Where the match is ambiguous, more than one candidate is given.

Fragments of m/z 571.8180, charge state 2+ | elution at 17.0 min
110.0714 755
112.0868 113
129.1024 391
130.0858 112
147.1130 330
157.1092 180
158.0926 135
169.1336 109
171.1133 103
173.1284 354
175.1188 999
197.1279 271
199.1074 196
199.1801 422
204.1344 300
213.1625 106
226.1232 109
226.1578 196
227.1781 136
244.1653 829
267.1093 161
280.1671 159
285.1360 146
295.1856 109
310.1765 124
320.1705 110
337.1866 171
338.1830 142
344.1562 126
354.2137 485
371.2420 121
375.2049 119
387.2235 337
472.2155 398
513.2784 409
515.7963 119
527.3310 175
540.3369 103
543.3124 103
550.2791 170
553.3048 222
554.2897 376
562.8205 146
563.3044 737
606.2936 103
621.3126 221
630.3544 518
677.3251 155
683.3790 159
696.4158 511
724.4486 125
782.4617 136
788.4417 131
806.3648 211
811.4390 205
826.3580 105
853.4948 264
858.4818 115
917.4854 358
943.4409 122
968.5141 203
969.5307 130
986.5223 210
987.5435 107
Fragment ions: 112.0868 = Imm-R-NH3; 157.1092 = y1-H2O; 158.0926 = y1-NH3; 175.1188 = y1; 344.1562 = y3-NH3; 513.2784 = b4; 562.8205 = prec-H2O++; 563.3044 = prec-NH3++; 630.3544 = y6; 683.3790 = b6; 782.4617 = b7; 858.4818 = y8; 968.5141 = b9; 986.5223 = y9
Candidates:
#1 RQLDGIVGER: 99%
Modified residues: none | Theoretical neutral mass: 1141.6204 Da | Precursor error: +0.9 ppm | Bonds covered: 6 of 9 | Source protein: Keratin, type II cytoskeletal 5 (KRT5, Q5XQN5) | Position in protein: 229-238 | Taxon: Bos taurus | Precursor neutral mass: 1141.621 Da

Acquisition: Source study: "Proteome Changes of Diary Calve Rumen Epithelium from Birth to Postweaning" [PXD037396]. Sample origin: Bos taurus. Conditions of this sample: strain: Holstein; material: rumen epithelium. The peptides result from digestion with trypsin. Instrument and fragmentation method: Q Exactive HF, HCD.